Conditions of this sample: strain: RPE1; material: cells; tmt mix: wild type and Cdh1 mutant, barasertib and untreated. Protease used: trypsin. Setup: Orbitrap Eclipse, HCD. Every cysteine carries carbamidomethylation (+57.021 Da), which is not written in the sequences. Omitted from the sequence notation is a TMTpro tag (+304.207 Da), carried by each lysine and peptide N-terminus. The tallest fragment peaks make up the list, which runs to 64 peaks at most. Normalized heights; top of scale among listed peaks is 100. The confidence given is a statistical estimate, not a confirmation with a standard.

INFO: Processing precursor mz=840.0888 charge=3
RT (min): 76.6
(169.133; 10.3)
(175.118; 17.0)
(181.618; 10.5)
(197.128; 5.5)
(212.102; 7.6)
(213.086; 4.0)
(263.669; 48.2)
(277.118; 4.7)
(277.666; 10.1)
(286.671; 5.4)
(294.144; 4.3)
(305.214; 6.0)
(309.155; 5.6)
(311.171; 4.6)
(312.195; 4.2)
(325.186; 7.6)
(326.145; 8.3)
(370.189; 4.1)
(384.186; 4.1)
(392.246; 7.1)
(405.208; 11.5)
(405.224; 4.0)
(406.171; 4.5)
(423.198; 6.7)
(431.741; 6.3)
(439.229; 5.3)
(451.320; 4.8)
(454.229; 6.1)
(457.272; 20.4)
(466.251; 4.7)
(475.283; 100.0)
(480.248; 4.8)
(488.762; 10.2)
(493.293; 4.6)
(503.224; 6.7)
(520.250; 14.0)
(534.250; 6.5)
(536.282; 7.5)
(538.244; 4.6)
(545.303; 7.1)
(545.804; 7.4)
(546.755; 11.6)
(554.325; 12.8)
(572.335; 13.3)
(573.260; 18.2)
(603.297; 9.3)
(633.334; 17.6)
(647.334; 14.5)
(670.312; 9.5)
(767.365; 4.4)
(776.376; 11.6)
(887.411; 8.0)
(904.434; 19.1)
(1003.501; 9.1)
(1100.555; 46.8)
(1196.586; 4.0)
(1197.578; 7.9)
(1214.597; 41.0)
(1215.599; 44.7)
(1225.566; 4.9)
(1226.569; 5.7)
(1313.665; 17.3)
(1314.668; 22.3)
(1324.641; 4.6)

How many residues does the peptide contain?
19 residues in total.

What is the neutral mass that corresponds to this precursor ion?
2517.245 Da, found by subtracting 1.00728 from the m/z and multiplying the difference by 3.

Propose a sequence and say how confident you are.
ST[Phospho]PPPNNLVNPVQELETER - very likely

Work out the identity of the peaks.
175.118 y1 +R
405.208 y3 +TE
534.250 y4 +E
647.334 y5 +L
776.376 y6 +E
904.434 y7 +Q
1003.501 y8 +V
1100.555 y9 +P
1214.597 y10 +N
1313.665 y11 +V
392.246 b1 +S
573.260 b2 +T[Phospho]
670.312 b3 +P
767.365 b4 +P
887.411 y7-NH3
1196.586 y10-H2O
1197.578 y10-NH3
475.283 b2-H3PO4
572.335 b3-H3PO4
169.133 int PV-CO
197.128 int PV
212.102 int PN
309.155 int PPN
311.171 int VNP
325.186 int PVQ
326.145 int PNN
423.198 int PPNN
439.229 int PNNL
454.229 int PVQE
520.250 int PPPNN
536.282 int PPNNL
633.334 int PPPNNL
305.214 cleaved tag
1215.599 y10 isotope
1314.668 y11 isotope

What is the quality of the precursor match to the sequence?
The calculated m/z equals 840.0885; accordingly, the error equals +0.4 ppm.